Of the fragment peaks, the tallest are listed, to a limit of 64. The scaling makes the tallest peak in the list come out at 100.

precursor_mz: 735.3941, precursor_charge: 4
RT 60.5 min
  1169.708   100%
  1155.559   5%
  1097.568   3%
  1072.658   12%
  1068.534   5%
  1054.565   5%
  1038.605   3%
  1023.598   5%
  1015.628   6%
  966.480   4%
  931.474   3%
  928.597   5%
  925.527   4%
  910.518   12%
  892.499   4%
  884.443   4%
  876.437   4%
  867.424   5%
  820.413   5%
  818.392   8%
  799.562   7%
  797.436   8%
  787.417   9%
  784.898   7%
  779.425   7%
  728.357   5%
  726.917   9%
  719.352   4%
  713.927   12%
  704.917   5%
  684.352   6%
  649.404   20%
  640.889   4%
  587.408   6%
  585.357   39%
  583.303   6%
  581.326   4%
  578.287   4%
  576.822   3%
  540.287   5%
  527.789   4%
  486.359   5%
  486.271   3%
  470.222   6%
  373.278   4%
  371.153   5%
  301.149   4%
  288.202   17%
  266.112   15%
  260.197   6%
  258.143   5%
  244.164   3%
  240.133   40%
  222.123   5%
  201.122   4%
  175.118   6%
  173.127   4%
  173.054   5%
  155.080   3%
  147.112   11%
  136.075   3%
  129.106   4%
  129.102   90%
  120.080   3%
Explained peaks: 175.118 is y1 +R, 288.202 is y2 +L, 818.392 is y7, 931.474 is y8 +L, 1068.534 is y9 +H, 1155.559 is y10 +S, 578.287 is y10++, 728.357 is y13++ +QTA, 784.898 is y14++ +L, 820.413 is y15++ +A, 884.443 is y16++ +Q, 201.122 is b2 +LS, 787.417 is b7, 486.271 is b9++ +LA, 892.499 is b17++, 779.425 is b22+++, 719.352 is y13-H2O++, 1054.565 is b10-H2O, 527.789 is b10-H2O++, 797.436 is b15-H2O++, 173.127 is a2
Likeliest peptide: LSKEETVLATVQALQTASHLSQQ[+0.9840]ADLR
How sure: 50%
Alternative assignments: LSKEETVLATVQALQTASHLSQ[+0.9840]QADLR (confidence 45%)

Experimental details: Biological source: Homo sapiens. Proteins were cut into peptides with trypsin. MS/MS fragmentation: HCD.